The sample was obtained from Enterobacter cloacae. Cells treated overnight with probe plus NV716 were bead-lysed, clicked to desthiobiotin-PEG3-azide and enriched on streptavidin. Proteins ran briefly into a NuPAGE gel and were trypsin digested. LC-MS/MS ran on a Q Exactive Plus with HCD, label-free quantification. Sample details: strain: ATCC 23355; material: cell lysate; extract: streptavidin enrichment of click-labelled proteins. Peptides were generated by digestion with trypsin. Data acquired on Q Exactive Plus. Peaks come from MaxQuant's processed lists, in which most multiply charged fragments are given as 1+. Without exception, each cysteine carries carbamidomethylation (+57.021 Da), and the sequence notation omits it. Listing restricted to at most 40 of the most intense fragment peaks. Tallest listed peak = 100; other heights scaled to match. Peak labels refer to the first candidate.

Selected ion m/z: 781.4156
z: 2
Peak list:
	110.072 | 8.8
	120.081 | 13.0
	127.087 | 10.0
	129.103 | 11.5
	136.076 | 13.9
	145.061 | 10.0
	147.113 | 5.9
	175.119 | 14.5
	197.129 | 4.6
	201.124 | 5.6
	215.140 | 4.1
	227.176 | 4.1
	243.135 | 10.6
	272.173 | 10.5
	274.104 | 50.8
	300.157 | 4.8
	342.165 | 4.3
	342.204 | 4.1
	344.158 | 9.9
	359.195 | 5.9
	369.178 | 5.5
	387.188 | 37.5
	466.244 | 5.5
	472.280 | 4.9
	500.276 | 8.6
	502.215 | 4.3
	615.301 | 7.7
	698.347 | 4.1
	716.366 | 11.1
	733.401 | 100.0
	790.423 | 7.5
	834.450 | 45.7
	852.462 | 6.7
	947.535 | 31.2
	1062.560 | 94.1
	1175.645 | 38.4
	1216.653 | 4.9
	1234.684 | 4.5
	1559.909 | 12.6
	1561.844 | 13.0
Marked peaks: 175.119 = y1, 466.244 = y3, 733.401 = y6, 834.450 = y7, 947.535 = y8, 1062.560 = y9, 1175.645 = y10, 145.061 = b2, 274.104 = b3, 387.188 = b4, 500.276 = b5, 615.301 = b6, 369.178 = b4-H2O, 359.195 = a4, 472.280 = a5, 197.129 = internal LT-H2O, 215.140 = internal LT, 227.176 = internal LI, 243.135 = internal EL, 300.157 = internal GEL, 342.204 = internal LID, 136.076 = immonium Y
Possible sequences:
#1 SGELIDLTPGLYQR - almost certain
Modified residues: none; Elemental formula: C69H112N18O23; Theoretical neutral mass: 1560.8148 Da; Bond coverage: 9 of 13; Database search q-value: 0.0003; Precursor neutral mass: 1560.817 Da